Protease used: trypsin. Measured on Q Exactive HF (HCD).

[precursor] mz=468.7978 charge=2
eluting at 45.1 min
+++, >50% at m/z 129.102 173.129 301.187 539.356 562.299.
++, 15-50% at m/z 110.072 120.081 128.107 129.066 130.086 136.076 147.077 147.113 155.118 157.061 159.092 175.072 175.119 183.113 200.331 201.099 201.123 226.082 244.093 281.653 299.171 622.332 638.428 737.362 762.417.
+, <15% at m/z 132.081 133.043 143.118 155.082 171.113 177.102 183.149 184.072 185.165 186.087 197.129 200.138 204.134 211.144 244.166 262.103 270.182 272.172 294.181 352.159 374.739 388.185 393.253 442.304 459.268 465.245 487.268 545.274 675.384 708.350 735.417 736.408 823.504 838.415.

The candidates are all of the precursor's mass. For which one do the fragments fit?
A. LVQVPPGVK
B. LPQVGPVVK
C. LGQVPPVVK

Answer: C

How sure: 0.99
Peak assignments:
147.113	y1+ +K
442.304	y4+ +PVV
539.356	y5+ +P
270.182	y5++
638.428	y6+ +V
823.504	y8+ +GQ
171.113	b2+ +LG
299.171	b3+ +Q
129.102	y1-H2O+
130.086	y1-NH3+
143.118	a2+
Likely interfering peptide: VTSYWPGK [z=2] - b2+ 201.123, y2+ 204.134, y3+ 301.187, y4+ 487.268, y6+ 737.362, y7+ 838.415